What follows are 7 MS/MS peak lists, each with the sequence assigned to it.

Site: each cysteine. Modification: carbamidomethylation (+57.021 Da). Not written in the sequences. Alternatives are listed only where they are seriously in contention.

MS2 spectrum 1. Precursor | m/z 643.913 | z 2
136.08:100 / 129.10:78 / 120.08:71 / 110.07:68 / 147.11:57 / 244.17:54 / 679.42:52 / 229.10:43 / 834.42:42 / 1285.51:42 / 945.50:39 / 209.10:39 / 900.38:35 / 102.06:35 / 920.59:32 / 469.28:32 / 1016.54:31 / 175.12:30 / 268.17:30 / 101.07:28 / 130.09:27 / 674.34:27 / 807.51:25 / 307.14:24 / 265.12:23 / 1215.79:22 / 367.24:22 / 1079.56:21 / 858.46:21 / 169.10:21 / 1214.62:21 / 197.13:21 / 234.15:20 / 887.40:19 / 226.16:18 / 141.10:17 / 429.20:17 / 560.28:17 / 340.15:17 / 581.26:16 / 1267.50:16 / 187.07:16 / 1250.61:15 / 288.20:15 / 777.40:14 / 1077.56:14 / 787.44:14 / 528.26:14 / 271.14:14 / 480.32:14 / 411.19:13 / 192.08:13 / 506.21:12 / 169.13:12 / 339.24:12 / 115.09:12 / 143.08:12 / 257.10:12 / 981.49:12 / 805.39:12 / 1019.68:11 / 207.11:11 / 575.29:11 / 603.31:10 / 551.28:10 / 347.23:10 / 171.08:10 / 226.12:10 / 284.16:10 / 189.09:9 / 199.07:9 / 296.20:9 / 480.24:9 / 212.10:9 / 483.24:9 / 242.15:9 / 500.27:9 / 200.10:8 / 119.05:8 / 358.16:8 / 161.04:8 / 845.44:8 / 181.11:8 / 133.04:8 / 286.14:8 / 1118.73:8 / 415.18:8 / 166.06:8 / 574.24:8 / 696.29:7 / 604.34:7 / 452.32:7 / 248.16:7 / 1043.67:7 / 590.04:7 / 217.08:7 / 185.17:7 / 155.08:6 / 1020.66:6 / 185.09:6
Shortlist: {"APVVLKPLPQPK": "99%"}
Matched peaks:
mz,ion
101.07,imm Q
129.10,y1-H2O+
130.09,y1-NH3+
141.10,a2+
147.11,y1+
169.10,b2+
226.16,y2-H2O+
244.17,y2+
268.17,b3+
296.20,b6-NH3++
339.24,a4+
367.24,b4+
452.32,a5+
469.28,y4+
480.32,b5+
679.42,y6+
807.51,y7+
920.59,y8+
1043.67,b10+
1118.73,y10+
1215.79,y11+

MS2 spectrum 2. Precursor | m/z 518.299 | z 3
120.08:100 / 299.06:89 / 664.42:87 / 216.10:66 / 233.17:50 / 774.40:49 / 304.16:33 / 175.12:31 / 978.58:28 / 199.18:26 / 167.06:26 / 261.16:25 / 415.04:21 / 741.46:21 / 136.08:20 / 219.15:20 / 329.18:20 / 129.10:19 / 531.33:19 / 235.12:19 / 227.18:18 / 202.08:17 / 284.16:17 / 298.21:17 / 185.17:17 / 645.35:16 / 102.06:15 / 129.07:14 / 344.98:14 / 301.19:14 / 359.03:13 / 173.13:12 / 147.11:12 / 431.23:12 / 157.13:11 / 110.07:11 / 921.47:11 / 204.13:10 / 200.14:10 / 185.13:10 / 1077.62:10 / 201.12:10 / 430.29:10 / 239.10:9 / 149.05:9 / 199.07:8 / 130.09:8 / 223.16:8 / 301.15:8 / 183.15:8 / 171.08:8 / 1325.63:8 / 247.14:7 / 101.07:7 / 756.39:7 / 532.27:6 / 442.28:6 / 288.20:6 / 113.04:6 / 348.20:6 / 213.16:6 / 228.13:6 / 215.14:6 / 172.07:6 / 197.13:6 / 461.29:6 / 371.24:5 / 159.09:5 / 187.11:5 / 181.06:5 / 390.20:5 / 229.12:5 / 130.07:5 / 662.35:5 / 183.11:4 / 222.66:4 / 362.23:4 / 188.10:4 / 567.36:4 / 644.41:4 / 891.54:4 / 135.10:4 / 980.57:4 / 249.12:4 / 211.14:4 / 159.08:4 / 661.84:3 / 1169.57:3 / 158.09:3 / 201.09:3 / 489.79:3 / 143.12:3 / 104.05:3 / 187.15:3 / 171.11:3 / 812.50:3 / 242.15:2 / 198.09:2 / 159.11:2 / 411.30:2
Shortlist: {"TNLFVSNIPHLLGK": "99%"}
Matched peaks:
mz,ion
110.07,imm H
120.08,imm F
129.10,y1-H2O+
130.09,y1-NH3+
147.11,y1+
159.11,y3++
187.11,y2-NH3+
188.10,a2+
198.09,b2-H2O+
199.07,b2-NH3+
204.13,y2+
216.10,b2+
301.15,int. VSN
301.19,a3+
329.18,b3+
348.20,int. IPH
461.29,int. IPHL
489.79,y9++
567.36,y5+
662.35,b6+
664.42,y6+
891.54,y8+
978.58,y9+

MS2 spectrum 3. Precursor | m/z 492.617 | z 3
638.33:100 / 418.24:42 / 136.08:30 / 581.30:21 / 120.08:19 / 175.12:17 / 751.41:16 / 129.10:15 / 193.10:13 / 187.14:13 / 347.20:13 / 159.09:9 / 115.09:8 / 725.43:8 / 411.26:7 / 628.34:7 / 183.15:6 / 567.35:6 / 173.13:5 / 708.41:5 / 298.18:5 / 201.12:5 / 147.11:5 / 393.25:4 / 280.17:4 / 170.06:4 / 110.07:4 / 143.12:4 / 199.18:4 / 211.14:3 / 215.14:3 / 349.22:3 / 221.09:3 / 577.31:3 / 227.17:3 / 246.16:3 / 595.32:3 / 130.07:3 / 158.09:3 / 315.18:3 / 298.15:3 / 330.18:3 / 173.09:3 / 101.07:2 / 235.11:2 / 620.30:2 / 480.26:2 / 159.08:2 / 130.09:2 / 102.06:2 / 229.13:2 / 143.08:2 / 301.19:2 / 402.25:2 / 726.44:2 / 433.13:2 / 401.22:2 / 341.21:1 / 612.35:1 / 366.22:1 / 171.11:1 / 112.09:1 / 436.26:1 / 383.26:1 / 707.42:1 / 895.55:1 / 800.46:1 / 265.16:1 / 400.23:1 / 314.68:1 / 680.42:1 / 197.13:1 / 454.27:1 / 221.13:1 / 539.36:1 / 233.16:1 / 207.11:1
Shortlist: {"WKPLSLLGYATAR": "99%"}
Matched peaks:
mz,ion
112.09,imm R-NH3
136.08,imm Y
143.12,int. LG-CO
158.09,b2++
159.09,imm W
171.11,int. LG
173.09,int. AT
173.13,int. LS-CO
175.12,y1+
183.15,int. PL-CO
193.10,int. GY-CO
199.18,int. LL-CO
201.12,int. LS
207.11,int. YA-CO
211.14,int. PL
221.09,int. GY
227.17,int. LL
229.13,y2-NH3+
235.11,int. YA
246.16,y2+
280.17,int. PLS-H2O
298.15,b2-NH3+
298.18,int. PLS
315.18,b2+
330.18,y3-NH3+
347.20,y3+
400.23,y4-H2O+
411.26,int. PLSL
418.24,y4+
581.30,y5+
595.32,b5-NH3+
612.35,b5+
638.33,y6+
707.42,b6-H2O+
708.41,b6-NH3+
725.43,b6+
751.41,y7+
895.55,b8+

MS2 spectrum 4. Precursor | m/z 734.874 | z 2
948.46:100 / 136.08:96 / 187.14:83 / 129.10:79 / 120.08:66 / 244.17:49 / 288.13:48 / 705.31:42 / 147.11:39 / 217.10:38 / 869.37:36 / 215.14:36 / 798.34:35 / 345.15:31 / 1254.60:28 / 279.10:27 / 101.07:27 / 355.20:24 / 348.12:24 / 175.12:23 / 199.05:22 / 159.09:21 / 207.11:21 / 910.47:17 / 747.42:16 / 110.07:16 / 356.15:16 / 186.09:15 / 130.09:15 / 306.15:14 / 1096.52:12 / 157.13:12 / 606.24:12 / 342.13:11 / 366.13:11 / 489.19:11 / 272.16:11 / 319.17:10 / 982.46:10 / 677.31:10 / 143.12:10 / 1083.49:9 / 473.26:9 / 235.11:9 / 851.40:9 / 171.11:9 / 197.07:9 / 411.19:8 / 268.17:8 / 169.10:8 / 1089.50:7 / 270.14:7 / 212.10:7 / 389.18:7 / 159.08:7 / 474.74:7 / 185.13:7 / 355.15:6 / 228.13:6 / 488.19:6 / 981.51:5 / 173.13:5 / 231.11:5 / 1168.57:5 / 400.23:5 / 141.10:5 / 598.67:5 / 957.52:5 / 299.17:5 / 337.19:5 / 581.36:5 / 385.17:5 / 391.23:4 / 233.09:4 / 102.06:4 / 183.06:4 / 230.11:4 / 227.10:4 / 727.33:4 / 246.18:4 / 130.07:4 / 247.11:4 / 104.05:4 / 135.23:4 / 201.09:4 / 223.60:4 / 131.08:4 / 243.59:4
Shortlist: {"TISADAYYALQPR": "99%"}
Matched peaks:
mz,ion
101.07,imm Q
136.08,imm Y
175.12,y1+
187.14,a2+
215.14,b2+
272.16,int. ISA
355.20,b4-H2O+
400.23,y3+
747.42,y6+
910.47,y7+
981.51,y8+
1096.52,y9+
1254.60,y11+

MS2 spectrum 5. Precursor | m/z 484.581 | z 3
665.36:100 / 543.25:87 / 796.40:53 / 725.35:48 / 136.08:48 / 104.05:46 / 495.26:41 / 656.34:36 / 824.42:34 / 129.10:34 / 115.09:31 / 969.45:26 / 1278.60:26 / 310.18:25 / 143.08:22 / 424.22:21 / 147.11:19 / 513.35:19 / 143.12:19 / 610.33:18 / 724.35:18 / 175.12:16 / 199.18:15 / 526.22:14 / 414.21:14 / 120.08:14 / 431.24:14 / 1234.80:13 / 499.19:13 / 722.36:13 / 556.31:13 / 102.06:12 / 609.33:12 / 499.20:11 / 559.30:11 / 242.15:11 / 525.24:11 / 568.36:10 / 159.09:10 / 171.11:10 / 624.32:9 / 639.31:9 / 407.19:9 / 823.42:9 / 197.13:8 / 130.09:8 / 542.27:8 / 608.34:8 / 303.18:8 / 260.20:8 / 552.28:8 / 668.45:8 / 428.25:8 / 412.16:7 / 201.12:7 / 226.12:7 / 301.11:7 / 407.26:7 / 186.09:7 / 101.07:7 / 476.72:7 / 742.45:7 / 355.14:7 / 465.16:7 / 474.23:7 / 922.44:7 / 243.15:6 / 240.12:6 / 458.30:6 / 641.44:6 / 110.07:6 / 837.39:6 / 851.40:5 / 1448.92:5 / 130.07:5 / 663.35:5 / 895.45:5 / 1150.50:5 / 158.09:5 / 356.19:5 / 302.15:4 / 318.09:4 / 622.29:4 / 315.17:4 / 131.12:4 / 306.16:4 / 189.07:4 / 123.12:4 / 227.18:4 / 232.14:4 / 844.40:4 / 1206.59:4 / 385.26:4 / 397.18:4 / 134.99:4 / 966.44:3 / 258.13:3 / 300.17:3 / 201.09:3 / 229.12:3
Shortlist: {"NKGNELMGLANYK": "99%"}
Matched peaks:
mz,ion
102.06,imm E
104.05,imm M
129.10,y1-H2O+
130.09,y1-NH3+
136.08,imm Y
143.12,int. GL-CO
147.11,y1+
158.09,int. AN-CO
171.11,int. GL
186.09,int. AN
189.07,int. MG
226.12,b2-NH3+
242.15,int. GLA
243.15,b2+
300.17,b3+
301.11,int. GNE
302.15,int. LMG
310.18,y2+
356.19,int. GLAN
397.18,b4-NH3+
407.19,y3-NH3+
414.21,b4+
424.22,y3+
495.26,y4+
525.24,b5-H2O+
526.22,b5-NH3+
543.25,b5+
608.34,y5+
639.31,b6-NH3+
656.34,b6+
665.36,y6+
796.40,y7+
844.40,b8+

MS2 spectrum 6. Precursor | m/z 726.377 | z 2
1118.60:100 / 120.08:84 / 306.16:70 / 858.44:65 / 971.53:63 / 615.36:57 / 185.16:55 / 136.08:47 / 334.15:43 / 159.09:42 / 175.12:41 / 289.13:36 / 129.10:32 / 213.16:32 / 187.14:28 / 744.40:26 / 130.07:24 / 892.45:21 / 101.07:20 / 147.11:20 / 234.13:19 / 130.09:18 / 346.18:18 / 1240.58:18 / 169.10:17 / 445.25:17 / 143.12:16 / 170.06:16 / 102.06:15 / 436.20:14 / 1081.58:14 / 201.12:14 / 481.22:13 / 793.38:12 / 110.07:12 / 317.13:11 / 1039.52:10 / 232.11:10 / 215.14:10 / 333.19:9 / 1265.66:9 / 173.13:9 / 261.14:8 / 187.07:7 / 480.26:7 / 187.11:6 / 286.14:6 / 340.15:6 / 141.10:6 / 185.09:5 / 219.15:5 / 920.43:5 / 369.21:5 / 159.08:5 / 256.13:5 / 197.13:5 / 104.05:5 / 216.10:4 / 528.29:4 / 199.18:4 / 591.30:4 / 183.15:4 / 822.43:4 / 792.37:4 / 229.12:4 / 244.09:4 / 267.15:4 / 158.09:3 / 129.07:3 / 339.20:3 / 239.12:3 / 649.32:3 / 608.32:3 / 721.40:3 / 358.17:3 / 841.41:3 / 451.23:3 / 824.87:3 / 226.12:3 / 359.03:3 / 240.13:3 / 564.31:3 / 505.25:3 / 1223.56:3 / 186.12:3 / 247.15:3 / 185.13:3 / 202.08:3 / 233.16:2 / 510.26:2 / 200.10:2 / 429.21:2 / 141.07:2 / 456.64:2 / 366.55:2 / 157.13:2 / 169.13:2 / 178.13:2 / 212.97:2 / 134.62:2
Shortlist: {"WFFLNEGIVGNR": "99%"}
Matched peaks:
mz,ion
102.06,imm E
120.08,imm F
158.09,y1-NH3+
159.08,int. EG-CO
159.09,imm W
175.12,y1+
185.16,int. IV-CO
187.07,int. EG
213.16,int. IV
216.10,int. NE-CO
244.09,int. NE
306.16,a2+
334.15,b2+
346.18,y3+
445.25,y4+
481.22,b3+
615.36,y6+
744.40,y7+
841.41,y8-NH3+
858.44,y8+
971.53,y9+
1118.60,y10+
1265.66,y11+

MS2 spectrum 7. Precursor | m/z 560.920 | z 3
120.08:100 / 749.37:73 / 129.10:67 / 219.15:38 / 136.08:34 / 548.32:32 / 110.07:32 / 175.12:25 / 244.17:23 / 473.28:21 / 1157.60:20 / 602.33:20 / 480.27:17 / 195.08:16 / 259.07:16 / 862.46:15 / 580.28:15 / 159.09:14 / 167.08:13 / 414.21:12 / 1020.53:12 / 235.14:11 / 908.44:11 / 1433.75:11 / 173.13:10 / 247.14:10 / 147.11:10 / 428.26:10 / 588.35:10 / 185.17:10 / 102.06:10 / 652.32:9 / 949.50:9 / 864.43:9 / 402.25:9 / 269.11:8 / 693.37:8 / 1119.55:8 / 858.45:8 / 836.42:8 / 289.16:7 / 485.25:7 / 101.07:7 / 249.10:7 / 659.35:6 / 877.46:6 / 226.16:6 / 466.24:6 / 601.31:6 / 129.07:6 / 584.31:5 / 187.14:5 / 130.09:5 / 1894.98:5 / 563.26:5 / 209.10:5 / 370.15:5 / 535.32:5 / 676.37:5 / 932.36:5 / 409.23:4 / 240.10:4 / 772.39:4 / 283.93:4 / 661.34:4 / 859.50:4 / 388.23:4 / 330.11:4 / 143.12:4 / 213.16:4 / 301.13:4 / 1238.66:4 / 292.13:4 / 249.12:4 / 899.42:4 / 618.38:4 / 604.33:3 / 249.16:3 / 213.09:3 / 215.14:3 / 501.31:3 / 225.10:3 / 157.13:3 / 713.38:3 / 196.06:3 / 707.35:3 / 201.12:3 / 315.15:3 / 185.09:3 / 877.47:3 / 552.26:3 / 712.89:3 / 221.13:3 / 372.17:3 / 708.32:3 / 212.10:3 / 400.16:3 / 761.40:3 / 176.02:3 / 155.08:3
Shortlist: {"MHTLSSCDFEALNR": "99%"}
Matched peaks:
mz,ion
102.06,imm E
110.07,imm H
120.08,imm F
175.12,y1+
269.11,b2+
289.16,y2+
370.15,b3+
400.16,b7-H2O++
402.25,y3+
473.28,y4+
552.26,b5-H2O+
584.31,y5-H2O+
602.33,y5+
864.43,y7+
932.36,b8+

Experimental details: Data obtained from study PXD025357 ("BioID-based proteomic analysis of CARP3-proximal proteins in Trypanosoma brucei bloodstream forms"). The analysed material came from Trypanosoma brucei. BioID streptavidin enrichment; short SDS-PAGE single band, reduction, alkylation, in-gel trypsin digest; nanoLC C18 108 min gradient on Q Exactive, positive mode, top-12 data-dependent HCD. The peptides come from proteins digested with trypsin. Which instrument? Q Exactive. Charge deconvolution was applied to those fragments whose charge was readable.